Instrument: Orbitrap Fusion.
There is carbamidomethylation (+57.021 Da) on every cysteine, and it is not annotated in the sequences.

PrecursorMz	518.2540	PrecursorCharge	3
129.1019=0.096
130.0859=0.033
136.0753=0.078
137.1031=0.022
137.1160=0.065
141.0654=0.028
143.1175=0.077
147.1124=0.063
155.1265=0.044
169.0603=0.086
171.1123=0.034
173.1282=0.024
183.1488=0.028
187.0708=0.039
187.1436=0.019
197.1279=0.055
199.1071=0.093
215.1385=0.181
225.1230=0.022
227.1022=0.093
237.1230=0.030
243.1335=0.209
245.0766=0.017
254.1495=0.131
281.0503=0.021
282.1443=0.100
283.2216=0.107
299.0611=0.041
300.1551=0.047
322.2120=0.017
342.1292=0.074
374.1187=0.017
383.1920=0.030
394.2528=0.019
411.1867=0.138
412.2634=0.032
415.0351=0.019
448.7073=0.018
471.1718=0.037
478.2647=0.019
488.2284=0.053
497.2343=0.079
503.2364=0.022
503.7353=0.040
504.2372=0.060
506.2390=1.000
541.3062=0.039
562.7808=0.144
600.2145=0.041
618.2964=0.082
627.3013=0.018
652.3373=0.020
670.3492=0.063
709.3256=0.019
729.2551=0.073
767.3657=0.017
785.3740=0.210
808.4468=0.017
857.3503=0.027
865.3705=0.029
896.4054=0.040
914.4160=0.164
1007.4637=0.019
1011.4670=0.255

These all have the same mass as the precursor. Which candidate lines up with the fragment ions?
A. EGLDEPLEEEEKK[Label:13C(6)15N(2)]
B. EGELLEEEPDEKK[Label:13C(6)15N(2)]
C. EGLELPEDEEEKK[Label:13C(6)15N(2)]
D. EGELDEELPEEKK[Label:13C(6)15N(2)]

Choice C (EGLELPEDEEEKK[Label:13C(6)15N(2)]).

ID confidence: 99%
Fragment annotation:
137.1160  y1-H2O
143.1175  int GL-CO
155.1265  y1
169.0603  b2-H2O
171.1123  int GL
187.0708  b2
199.1071  int PE-CO
215.1385  int LE-CO
225.1230  int LE-H2O
227.1022  int PE
243.1335  int LE
245.0766  int ED
282.1443  b3-H2O
283.2216  y2
300.1551  b3
342.1292  int PED
374.1187  int EDE
394.2528  y3-H2O
411.1867  b4-H2O
412.2634  y3
448.7073  y7-H2O^2
471.1718  int PEDE
497.2343  y8-H2O^2
506.2390  y8^2
541.3062  y4
562.7808  y9^2
600.2145  int PEDEE
618.2964  y10-H2O^2
627.3013  y10^2
652.3373  y5-H2O
670.3492  y5
729.2551  int PEDEEE
767.3657  y6-H2O
785.3740  y6
896.4054  y7-H2O
914.4160  y7
1011.4670  y8